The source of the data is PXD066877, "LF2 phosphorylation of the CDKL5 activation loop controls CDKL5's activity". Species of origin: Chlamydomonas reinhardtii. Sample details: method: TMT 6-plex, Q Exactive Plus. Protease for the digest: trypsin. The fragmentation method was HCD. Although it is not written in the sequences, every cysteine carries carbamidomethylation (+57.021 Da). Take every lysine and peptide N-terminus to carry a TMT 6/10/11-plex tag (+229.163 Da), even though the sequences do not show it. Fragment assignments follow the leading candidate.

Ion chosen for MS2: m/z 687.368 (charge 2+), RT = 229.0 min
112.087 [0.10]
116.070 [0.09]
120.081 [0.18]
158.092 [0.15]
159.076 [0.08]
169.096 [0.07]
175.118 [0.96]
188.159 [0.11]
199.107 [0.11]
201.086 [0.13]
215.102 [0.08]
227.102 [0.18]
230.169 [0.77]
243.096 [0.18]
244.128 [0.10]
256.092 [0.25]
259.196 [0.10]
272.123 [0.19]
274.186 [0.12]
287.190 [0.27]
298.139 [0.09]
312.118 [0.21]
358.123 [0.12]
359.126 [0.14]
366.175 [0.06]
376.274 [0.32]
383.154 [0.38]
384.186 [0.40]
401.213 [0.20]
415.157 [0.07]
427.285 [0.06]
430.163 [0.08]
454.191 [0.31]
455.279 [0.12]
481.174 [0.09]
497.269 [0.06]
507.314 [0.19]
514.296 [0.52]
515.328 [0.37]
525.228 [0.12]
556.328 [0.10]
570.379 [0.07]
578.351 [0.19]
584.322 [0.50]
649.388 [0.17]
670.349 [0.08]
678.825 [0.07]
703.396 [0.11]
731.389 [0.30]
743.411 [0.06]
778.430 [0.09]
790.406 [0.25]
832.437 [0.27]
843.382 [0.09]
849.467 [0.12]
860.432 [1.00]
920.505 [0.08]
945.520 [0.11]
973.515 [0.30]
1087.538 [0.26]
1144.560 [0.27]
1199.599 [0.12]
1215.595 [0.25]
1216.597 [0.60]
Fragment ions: 175.118 (y1 +R) | 401.213 (y3 +PE) | 514.296 (y4 +L) | 790.406 (y6 +FE) | 1087.538 (y9 +PAE) | 287.190 (b1 +G) | 455.279 (b3 +PA) | 584.322 (b4 +E) | 731.389 (b5 +F) | 860.432 (b6 +E) | 973.515 (b7 +L) | 1199.599 (b9 +PE) | 158.092 (y1-NH3) | 384.186 (y3-NH3) | 497.269 (y4-NH3) | 259.196 (a1) | 427.285 (a3) | 556.328 (a4) | 703.396 (a5) | 832.437 (a6) | 945.520 (a7) | 169.096 (PA internal) | 199.107 (PE-CO internal) | 201.086 (AE internal) | 227.102 (PE internal) | 298.139 (PAE internal) | 112.087 (imm(R-NH3)) | 120.081 (imm(F)) | 230.169 (cleaved tag)
Hits:
1. GPAEFELPER - 0.99
Chemical formula: C59[13C]4H97N14[15N]O19 | Calculated monoisotopic mass: 1372.7190 Da | Share of listed intensity explained: 57% | Bond coverage: 7 of 9 | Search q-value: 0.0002 | Protein match: SAM domain-containing protein (CHLRE_16g687966v5, A0A2K3CW66) | Protein positions: 738-747 | Organism: Chlamydomonas reinhardtii | Neutral mass: 1372.721 Da | Order not shown by the fragments: P2-A3, P8-E9